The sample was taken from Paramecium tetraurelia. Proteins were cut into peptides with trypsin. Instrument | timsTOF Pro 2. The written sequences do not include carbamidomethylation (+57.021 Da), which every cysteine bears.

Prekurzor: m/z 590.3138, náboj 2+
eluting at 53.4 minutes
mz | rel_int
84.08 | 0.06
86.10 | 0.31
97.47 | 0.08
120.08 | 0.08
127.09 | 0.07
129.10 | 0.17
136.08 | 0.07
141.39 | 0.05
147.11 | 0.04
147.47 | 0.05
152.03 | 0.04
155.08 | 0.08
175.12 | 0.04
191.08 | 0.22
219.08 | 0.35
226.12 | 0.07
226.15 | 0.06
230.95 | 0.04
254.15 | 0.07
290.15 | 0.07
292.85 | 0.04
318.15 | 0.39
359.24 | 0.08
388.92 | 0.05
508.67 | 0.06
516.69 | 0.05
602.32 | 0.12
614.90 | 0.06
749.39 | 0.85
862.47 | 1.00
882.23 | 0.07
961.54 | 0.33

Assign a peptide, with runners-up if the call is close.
{"M[Oxidation]AVIFQDALR": "99%"}

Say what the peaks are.
862.47 = y7 | 749.39 = y6 | 318.15 = b3 | 219.08 = b2 | 961.54 = y8 | 86.10 = imm(L/I) | 191.08 = a2 | 602.32 = y5 | 120.08 = imm(F) | 359.24 = y3 | 155.08 = b2-64 | 290.15 = a3 | 254.15 = b3-64 | 175.12 = y1